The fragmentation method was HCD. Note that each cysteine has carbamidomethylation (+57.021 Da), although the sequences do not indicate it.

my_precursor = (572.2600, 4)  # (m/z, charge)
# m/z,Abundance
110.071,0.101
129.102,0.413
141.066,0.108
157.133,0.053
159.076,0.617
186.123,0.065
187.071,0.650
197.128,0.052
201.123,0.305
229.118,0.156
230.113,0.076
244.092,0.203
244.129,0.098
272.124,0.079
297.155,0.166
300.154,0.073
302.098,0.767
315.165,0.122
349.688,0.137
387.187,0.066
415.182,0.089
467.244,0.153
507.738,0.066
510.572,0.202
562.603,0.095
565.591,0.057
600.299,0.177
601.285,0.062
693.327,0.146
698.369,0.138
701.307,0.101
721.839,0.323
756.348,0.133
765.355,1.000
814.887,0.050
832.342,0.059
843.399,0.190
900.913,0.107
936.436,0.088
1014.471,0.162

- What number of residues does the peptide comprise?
  It contains 25 residues.

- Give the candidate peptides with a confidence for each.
  - DADLADGVSGGEGKGGSDGGGSHRK | 0.90

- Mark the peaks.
  110.071 (immonium H); 129.102 (y_1-H2O); 159.076 (a_2); 186.123 (internal-GK); 187.071 (b_2); 201.123 (internal-DL-CO); 229.118 (internal-DL); 244.092 (internal-ADG); 244.129 (internal-GVS); 272.124 (internal-DGV); 297.155 (internal-EGK-H2O); 300.154 (internal-ADL); 302.098 (b_3); 315.165 (internal-EGK); 349.688 (y_7^2); 387.187 (a_4); 415.182 (b_4); 507.738 (y_11^2); 510.572 (y_17^3); 562.603 (y_19^3); 600.299 (y_13^2); 693.327 (y_15^2); 698.369 (y_7); 721.839 (y_16^2); 756.348 (y_17-H2O^2); 765.355 (y_17^2); 814.887 (y_18^2); 843.399 (y_19^2); 900.913 (y_20^2); 936.436 (y_21^2); 1014.471 (y_11)